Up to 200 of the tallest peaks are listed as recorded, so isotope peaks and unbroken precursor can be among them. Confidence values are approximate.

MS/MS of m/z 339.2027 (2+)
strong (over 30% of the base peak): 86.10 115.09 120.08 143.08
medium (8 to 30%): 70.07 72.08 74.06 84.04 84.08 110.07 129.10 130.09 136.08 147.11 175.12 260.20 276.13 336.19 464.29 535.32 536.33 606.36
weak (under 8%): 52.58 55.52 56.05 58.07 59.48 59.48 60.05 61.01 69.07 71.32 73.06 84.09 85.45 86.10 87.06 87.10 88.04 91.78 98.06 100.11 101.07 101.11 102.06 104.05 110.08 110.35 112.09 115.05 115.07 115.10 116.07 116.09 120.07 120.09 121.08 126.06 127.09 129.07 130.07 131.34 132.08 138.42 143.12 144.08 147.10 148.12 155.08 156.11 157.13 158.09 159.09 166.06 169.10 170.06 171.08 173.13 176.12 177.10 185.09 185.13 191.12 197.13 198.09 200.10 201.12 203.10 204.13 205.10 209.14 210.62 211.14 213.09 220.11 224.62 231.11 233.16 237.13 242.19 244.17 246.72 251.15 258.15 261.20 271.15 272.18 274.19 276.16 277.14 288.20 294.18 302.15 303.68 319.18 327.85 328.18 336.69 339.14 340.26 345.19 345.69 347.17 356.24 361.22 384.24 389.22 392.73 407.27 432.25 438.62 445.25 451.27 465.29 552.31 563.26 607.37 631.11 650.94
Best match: AAAFVAK
Posterior probability: 95%
Molecular formula: C32H52N8O8; Calculated mass: 676.3908 Da; Mass error: +0.1 ppm; Backbone bonds with an ion: 4 of 6; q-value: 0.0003; Taxon: Mus musculus; Residues the ladder does not order: F4-A6
Peak labels: 72.08: V immonium, 84.08: K-NH3 immonium, 101.11: K immonium, 115.09: a2, 116.09: a2 iso1, 120.08: F immonium, 121.08: F immonium iso1, 129.10: y1-H2O, 130.09: y1-NH3, 143.08: b2, 144.08: b2 iso1, 147.11: y1, 148.12: y1 iso1, 201.12: y2-NH3, 303.68: y6++, 389.22: internal AAFV, 464.29: y4, 465.29: y4 iso1, 535.32: y5, 536.33: y5 iso1, 606.36: y6, 607.37: y6 iso1

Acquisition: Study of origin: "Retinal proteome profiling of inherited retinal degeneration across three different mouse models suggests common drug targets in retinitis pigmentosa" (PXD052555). The biological material was derived from Mus musculus. The sample: material: retina; genotype: wild type; health: healthy; time: postnatal day 38; setting: dark rearing to postnatal day 28, then cyclic light rearing for 9 days; sex: female. Protease for the digest: trypsin. Measured on Q Exactive (HCD).